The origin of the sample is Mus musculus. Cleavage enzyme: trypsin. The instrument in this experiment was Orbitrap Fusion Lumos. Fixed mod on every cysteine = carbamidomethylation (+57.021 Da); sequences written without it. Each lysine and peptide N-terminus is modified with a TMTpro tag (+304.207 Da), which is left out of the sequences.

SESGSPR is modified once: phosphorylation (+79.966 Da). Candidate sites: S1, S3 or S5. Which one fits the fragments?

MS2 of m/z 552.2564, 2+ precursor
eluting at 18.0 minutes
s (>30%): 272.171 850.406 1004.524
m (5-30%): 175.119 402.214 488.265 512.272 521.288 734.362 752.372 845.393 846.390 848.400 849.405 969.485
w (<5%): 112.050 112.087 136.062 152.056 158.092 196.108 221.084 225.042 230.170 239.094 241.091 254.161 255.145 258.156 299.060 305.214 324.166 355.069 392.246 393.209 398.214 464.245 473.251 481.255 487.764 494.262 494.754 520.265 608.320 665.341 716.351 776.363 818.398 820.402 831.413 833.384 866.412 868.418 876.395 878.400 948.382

The modified site is S5, giving SESGS[Phospho]PR. Localization to S5 is in line with b3 at 608.320 and b4 at 665.341; localization to S3 is not. Supporting ion data: b2 at 521.288, b3 at 608.320 and b4 at 665.341. Fit: S5, not S1.

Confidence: 99%
Identified fragments: 112.09: Imm-R-NH3, 158.09: y1-NH3, 175.12: y1, 254.16: y2-H2O, 255.15: y2-NH3, 272.17: y2, 305.21: cleaved tag, 392.25: b1, 398.21: y4-H3PO4, 521.29: b2, 608.32: b3, 665.34: b4, 734.36: b5-H3PO4, 831.41: b6-H3PO4